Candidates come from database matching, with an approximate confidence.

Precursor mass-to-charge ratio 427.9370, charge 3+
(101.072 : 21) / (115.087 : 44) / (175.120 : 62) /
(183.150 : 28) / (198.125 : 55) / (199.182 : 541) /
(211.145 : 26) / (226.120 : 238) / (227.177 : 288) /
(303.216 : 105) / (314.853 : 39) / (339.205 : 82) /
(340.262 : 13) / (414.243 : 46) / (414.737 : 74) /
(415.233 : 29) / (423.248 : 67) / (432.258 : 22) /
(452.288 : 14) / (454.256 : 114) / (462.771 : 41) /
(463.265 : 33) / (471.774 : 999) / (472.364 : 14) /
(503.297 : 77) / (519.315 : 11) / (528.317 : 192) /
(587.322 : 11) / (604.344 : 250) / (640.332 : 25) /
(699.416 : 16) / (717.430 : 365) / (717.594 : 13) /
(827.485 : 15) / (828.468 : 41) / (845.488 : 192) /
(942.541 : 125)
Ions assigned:
- 101.07: imm Q
- 175.12: y1
- 183.15: internal-IP-CO
- 198.13: internal-PQ-CO
- 199.18: a2
- 211.15: internal-IP
- 226.12: internal-PQ
- 227.18: b2
- 303.22: y2
- 314.85: y8 3+
- 339.21: internal-IPQ
- 340.26: b3
- 414.74: y7-NH3 2+
- 415.23: y3-NH3
- 423.25: y7 2+
- 432.26: y3
- 452.29: internal-IIPQ
- 462.77: y8-H2O 2+
- 463.27: y8-NH3 2+
- 471.77: y8 2+
- 503.30: y4
- 519.32: y9-H2O 2+
- 528.32: y9 2+
- 587.32: y5-NH3
- 604.34: y5
- 640.33: internal-PQLTAE
- 699.42: y6-H2O
- 717.43: y6
- 827.49: y7-H2O
- 828.47: y7-NH3
- 845.49: y7
- 942.54: y8
Top hit: LIIPQLTAEKR
Assignment confidence: 99%
Chemical formula: C58H104N16O16 | Calculated mass: 1280.7816 Da | Mass error: +5.9 ppm | Intensity explained: 95% | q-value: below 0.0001 | Taxon: Acididesulfobacillus acetoxydans | Order taken from the database: none

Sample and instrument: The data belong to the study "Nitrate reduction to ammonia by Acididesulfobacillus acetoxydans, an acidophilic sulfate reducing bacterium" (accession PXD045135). Material from Acididesulfobacillus acetoxydans was analysed. Conditions of this sample: strain: DSM 29876; material: cells; medium: anoxic basal medium with glycerol and yeast extract; time: mid-exponential phase; treatment: nitrate as electron acceptor (20 mM nitrate). Protease used: trypsin. Setup: Orbitrap Exploris 480, HCD.